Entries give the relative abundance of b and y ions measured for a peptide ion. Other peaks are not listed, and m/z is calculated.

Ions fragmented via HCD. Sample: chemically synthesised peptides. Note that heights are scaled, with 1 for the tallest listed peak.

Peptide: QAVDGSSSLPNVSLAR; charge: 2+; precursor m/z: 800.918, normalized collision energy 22
<pre>
	Peak: 175.119, Intensity: 0.022 (y1)
	Peak: 200.103, Intensity: 0.101 (b2)
	Peak: 246.156, Intensity: 0.056 (y2)
	Peak: 299.171, Intensity: 0.169 (b3)
	Peak: 359.240, Intensity: 0.011 (y3)
	Peak: 414.198, Intensity: 0.067 (b4)
	Peak: 446.272, Intensity: 0.146 (y4)
	Peak: 471.220, Intensity: 0.022 (b5)
	Peak: 545.341, Intensity: 0.022 (y5)
	Peak: 558.252, Intensity: 0.045 (b6)
	Peak: 645.284, Intensity: 0.045 (b7)
	Peak: 651.836, Intensity: 0.034 (y13^2)
	Peak: 701.370, Intensity: 0.101 (y14^2)
	Peak: 732.316, Intensity: 0.034 (b8)
	Peak: 736.889, Intensity: 0.011 (y15^2)
	Peak: 756.436, Intensity: 1.000 (y7)
	Peak: 845.400, Intensity: 0.169 (b9)
	Peak: 869.520, Intensity: 0.180 (y8)
	Peak: 956.552, Intensity: 0.191 (y9)
	Peak: 1043.584, Intensity: 0.236 (y10)
	Peak: 1130.616, Intensity: 0.090 (y11)
	Peak: 1155.564, Intensity: 0.045 (b12)
	Peak: 1187.638, Intensity: 0.146 (y12)
	Peak: 1302.665, Intensity: 0.326 (y13)
	Peak: 1401.733, Intensity: 0.124 (y14)
</pre>

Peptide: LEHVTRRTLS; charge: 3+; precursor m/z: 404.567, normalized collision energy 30
<pre>
	Peak: 106.050, Intensity: 0.040 (y1)
	Peak: 110.071, Intensity: 0.070 (imm H)
	Peak: 240.134, Intensity: 0.010 (b4^2)
	Peak: 243.134, Intensity: 0.050 (b2)
	Peak: 367.219, Intensity: 0.050 (y6^2)
	Peak: 380.193, Intensity: 0.020 (b3)
	Peak: 416.754, Intensity: 0.190 (y7^2)
	Peak: 476.283, Intensity: 0.060 (y4)
	Peak: 485.283, Intensity: 1.000 (y8^2)
	Peak: 497.283, Intensity: 0.040 (b8^2)
	Peak: 549.804, Intensity: 1.000 (y9^2)
</pre>

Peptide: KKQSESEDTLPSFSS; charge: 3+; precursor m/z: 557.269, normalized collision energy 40
<pre>
	Peak: 106.050, Intensity: 0.670 (y1)
	Peak: 129.102, Intensity: 1.000 (b2^2)
	Peak: 193.082, Intensity: 0.870 (y2)
	Peak: 257.197, Intensity: 0.100 (b2)
	Peak: 340.150, Intensity: 0.040 (y3)
	Peak: 385.256, Intensity: 0.060 (b3)
	Peak: 409.206, Intensity: 0.210 (b7^2)
	Peak: 466.720, Intensity: 0.180 (b8^2)
	Peak: 472.288, Intensity: 0.040 (b4)
	Peak: 517.243, Intensity: 0.200 (b9^2)
	Peak: 524.235, Intensity: 0.060 (y5)
	Peak: 573.786, Intensity: 0.140 (b10^2)
	Peak: 601.330, Intensity: 0.130 (b5)
	Peak: 665.828, Intensity: 0.020 (b12^2)
	Peak: 688.362, Intensity: 0.070 (b6)
	Peak: 817.405, Intensity: 0.100 (b7)
	Peak: 932.432, Intensity: 0.110 (b8)
	Peak: 1033.480, Intensity: 0.230 (b9)
	Peak: 1146.564, Intensity: 0.270 (b10)
</pre>

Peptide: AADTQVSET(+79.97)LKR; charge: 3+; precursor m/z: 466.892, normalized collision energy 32
<pre>
	Peak: 143.081, Intensity: 0.910 (b2)
	Peak: 175.119, Intensity: 0.560 (y1)
	Peak: 258.108, Intensity: 0.270 (b3)
	Peak: 303.214, Intensity: 0.250 (y2)
	Peak: 407.197, Intensity: 0.260 (y6^2)
	Peak: 416.298, Intensity: 0.300 (y3)
	Peak: 456.731, Intensity: 0.240 (y7^2)
	Peak: 628.798, Intensity: 0.250 (y10^2)
	Peak: 813.387, Intensity: 1.000 (y6)
	Peak: 912.455, Intensity: 0.560 (y7)
</pre>

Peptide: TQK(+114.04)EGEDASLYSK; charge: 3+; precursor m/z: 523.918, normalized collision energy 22
<pre>
	Peak: 147.113, Intensity: 0.060 (y1)
	Peak: 230.114, Intensity: 0.310 (b2)
	Peak: 234.145, Intensity: 0.100 (y2)
	Peak: 299.166, Intensity: 0.050 (y5^2)
	Peak: 301.151, Intensity: 0.070 (b4^2)
	Peak: 329.661, Intensity: 0.020 (b5^2)
	Peak: 334.684, Intensity: 0.050 (y6^2)
	Peak: 392.198, Intensity: 0.070 (y7^2)
	Peak: 394.183, Intensity: 0.220 (b6^2)
	Peak: 397.208, Intensity: 0.220 (y3)
	Peak: 451.696, Intensity: 0.300 (b7^2)
	Peak: 456.719, Intensity: 0.020 (y8^2)
	Peak: 472.251, Intensity: 0.050 (b3)
	Peak: 485.230, Intensity: 0.030 (y9^2)
	Peak: 487.215, Intensity: 0.180 (b8^2)
	Peak: 510.292, Intensity: 0.210 (y4)
	Peak: 530.731, Intensity: 0.060 (b9^2)
	Peak: 549.751, Intensity: 0.040 (y10^2)
	Peak: 587.273, Intensity: 0.020 (b10^2)
	Peak: 597.324, Intensity: 0.700 (y5)
	Peak: 601.294, Intensity: 0.070 (b4)
	Peak: 658.315, Intensity: 0.030 (b5)
	Peak: 668.361, Intensity: 0.320 (y6)
	Peak: 668.804, Intensity: 0.020 (b11^2)
	Peak: 670.820, Intensity: 1.000 (y11^2)
	Peak: 734.849, Intensity: 0.070 (y12^2)
	Peak: 783.388, Intensity: 0.480 (y7)
	Peak: 787.358, Intensity: 0.110 (b6)
	Peak: 902.385, Intensity: 0.050 (b7)
	Peak: 912.431, Intensity: 0.030 (y8)
	Peak: 969.452, Intensity: 0.070 (y9)
</pre>

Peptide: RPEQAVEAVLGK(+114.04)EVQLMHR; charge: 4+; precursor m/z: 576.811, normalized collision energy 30
<pre>
	Peak: 175.119, Intensity: 0.180 (y1)
	Peak: 254.161, Intensity: 0.050 (b2)
	Peak: 256.135, Intensity: 0.080 (b4^2)
	Peak: 291.653, Intensity: 0.270 (b5^2)
	Peak: 312.178, Intensity: 0.200 (y2)
	Peak: 341.188, Intensity: 0.130 (b6^2)
	Peak: 383.204, Intensity: 0.080 (b3)
	Peak: 405.709, Intensity: 0.300 (b7^2)
	Peak: 441.227, Intensity: 0.260 (b8^2)
	Peak: 442.243, Intensity: 0.090 (y10^3)
	Peak: 443.218, Intensity: 0.220 (y3)
	Peak: 475.266, Intensity: 0.050 (y11^3)
	Peak: 490.762, Intensity: 0.110 (b9^2)
	Peak: 511.262, Intensity: 0.320 (b4)
	Peak: 556.302, Intensity: 0.210 (y4)
	Peak: 582.299, Intensity: 0.960 (b5)
	Peak: 606.319, Intensity: 0.820 (y9^2)
	Peak: 641.347, Intensity: 0.060 (y16^3)
	Peak: 662.861, Intensity: 1.000 (y10^2)
	Peak: 681.368, Intensity: 0.470 (b6)
	Peak: 684.361, Intensity: 0.180 (y5)
	Peak: 712.396, Intensity: 0.350 (y11^2)
	Peak: 747.914, Intensity: 0.360 (y12^2)
	Peak: 783.429, Intensity: 0.190 (y6)
	Peak: 810.410, Intensity: 0.330 (b7)
	Peak: 812.435, Intensity: 0.490 (y13^2)
	Peak: 881.448, Intensity: 0.360 (b8)
	Peak: 912.472, Intensity: 0.210 (y7)
	Peak: 980.516, Intensity: 0.200 (b9)
</pre>

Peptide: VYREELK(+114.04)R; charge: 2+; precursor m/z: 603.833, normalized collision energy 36
<pre>
	Peak: 175.119, Intensity: 1.000 (y1)
	Peak: 263.139, Intensity: 0.160 (b2)
	Peak: 417.257, Intensity: 0.200 (y2)
	Peak: 419.240, Intensity: 0.250 (b3)
	Peak: 472.767, Intensity: 0.240 (y6^2)
	Peak: 530.341, Intensity: 0.340 (y3)
	Peak: 554.299, Intensity: 0.330 (y7^2)
	Peak: 659.383, Intensity: 0.390 (y4)
	Peak: 677.325, Intensity: 0.650 (b5)
	Peak: 788.426, Intensity: 0.980 (y5)
	Peak: 790.409, Intensity: 0.430 (b6)
	Peak: 1032.547, Intensity: 0.510 (b7)
</pre>